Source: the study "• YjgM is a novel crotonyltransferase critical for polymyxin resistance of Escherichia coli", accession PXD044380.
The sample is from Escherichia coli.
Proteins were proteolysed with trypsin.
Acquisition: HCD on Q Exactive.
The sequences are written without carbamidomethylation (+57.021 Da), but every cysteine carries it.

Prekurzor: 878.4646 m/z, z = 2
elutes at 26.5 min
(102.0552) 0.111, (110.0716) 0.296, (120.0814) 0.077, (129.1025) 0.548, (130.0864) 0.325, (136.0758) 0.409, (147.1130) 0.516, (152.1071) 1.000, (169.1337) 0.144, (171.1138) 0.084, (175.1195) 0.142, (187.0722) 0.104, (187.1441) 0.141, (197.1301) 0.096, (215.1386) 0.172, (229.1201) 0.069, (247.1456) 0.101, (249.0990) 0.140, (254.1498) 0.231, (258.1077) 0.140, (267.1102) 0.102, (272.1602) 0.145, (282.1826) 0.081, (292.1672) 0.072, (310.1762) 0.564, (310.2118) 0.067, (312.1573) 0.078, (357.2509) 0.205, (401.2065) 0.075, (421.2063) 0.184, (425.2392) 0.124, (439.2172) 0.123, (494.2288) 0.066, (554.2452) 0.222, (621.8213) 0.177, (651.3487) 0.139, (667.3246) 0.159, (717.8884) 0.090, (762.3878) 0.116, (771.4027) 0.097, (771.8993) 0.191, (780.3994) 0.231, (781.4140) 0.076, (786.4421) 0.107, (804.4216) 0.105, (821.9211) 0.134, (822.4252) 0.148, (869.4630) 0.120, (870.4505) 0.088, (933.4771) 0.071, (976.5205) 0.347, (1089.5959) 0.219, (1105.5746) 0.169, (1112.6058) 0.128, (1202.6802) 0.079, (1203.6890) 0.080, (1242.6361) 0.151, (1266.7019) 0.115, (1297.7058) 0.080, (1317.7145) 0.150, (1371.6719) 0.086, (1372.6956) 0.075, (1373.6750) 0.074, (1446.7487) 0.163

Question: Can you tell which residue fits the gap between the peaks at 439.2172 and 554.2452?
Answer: A residue mass of 115.0269, that of aspartate (D), matches the observed gap of 115.0280.

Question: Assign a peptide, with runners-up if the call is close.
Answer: LTGLEHEK(cr)LLDEYK - 99%

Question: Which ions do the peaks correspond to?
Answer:
| m/z | ion |
|---|---|
| 102.0552 | E immonium |
| 110.0716 | H immonium |
| 129.1025 | y1-18 |
| 130.0864 | y1-17 |
| 136.0758 | Y immonium |
| 147.1130 | y1 |
| 171.1138 | internal-GL |
| 187.1441 | a2 |
| 197.1301 | b2-18 |
| 215.1386 | b2 |
| 229.1201 | internal-LD |
| 249.0990 | internal-EH-18 |
| 254.1498 | b3-18 |
| 267.1102 | internal-EH |
| 272.1602 | b3 |
| 292.1672 | y2-18 |
| 310.1762 | y2 |
| 310.2118 | internal-K(cr)L |
| 401.2065 | internal-TGLE |
| 421.2063 | y3-18 |
| 439.2172 | y3 |
| 554.2452 | y4 |
| 621.8213 | y9^2+ |
| 651.3487 | b6 |
| 667.3246 | y5 |
| 762.3878 | b7-18 |
| 771.4027 | y12^2+ |
| 780.3994 | b7 |
| 821.9211 | y13^2+ |
| 822.4252 | y13^2+ isotope |
| 869.4630 | p-18^2+ |
| 976.5205 | b8 |
| 1089.5959 | b9 |
| 1105.5746 | y8 |
| 1202.6802 | b10 |
| 1203.6890 | b10 isotope |
| 1242.6361 | y9 |
| 1317.7145 | b11 |
| 1371.6719 | y10 |
| 1446.7487 | b12 |

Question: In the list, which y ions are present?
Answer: y1, y2, y3, y4, y5, y8, y9, y10, y12 and y13.

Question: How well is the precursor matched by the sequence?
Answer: The calculated m/z equals 878.4618; accordingly, the error equals +3.2 ppm.

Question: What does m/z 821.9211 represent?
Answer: The identity of the m/z 821.9211 peak is y13^2+: the last 13 residues (TGLEHEKLLDEYK), charge 2+.

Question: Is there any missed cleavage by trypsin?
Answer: The peptide contains none.